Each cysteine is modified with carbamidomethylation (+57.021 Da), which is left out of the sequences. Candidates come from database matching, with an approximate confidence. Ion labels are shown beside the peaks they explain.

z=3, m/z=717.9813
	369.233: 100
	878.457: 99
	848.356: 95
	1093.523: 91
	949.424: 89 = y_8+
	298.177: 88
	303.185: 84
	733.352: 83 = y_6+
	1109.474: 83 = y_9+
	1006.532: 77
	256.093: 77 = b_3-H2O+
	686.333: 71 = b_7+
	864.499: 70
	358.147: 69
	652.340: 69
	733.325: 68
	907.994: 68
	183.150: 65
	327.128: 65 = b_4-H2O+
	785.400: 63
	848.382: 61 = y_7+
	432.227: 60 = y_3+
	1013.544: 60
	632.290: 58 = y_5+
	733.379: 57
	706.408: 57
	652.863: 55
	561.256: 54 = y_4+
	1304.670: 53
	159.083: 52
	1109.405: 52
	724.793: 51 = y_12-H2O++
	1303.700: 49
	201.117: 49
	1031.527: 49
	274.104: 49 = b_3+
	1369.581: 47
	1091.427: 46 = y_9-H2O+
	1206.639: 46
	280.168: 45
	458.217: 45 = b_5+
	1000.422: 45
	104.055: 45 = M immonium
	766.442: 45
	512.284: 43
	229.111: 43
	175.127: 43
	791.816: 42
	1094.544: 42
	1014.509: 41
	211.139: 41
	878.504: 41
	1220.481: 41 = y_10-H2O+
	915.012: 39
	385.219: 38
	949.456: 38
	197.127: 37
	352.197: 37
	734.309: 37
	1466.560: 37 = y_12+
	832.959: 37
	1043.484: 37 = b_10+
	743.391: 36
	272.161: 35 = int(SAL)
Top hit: DASALLDPMECTDTAEEQR
Assignment confidence: high, 99%
Formula: C85H138N24O37S2; Source protein: Mini-chromosome maintenance complex-binding protein (MCMBP, Q9BTE3); Residues: 277-295; Measured neutral mass: 2150.922 Da; Residues whose order the peaks leave open: D1-S3, A4-L5, L6-D7, P8-E10, E17-R19

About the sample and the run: The sample is from Homo sapiens. The sample: material: induced pluripotent stem cells; strain: 32R1-P32. The digesting enzyme was trypsin. Data acquired on TripleTOF 5600.